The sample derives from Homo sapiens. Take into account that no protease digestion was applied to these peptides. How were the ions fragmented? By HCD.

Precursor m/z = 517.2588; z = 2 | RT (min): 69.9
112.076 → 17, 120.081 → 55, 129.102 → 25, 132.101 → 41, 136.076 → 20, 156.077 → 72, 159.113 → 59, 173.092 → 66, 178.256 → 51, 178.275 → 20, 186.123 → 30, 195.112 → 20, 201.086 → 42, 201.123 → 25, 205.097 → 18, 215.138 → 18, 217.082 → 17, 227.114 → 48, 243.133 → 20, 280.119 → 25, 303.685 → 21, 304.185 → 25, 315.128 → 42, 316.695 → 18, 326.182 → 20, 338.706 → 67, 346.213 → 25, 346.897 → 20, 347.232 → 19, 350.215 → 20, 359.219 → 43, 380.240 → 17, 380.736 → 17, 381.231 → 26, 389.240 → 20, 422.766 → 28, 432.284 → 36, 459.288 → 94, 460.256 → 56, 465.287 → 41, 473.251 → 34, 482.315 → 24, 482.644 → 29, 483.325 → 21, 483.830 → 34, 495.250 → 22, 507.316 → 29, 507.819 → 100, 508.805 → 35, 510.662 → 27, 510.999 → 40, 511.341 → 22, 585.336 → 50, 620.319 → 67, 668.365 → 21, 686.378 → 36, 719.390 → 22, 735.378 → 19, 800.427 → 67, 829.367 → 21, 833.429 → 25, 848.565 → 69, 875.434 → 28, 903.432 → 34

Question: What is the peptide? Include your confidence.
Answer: AENVFFVAH, firm, 99%

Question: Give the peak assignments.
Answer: imm(F) = 120.081; y1 = 156.077; a2 = 173.092; b2 = 201.086; y2 = 227.114; b3 = 315.128; y3 = 326.182; y4 = 473.251; y5 = 620.319; y6 = 719.390; y7 = 833.429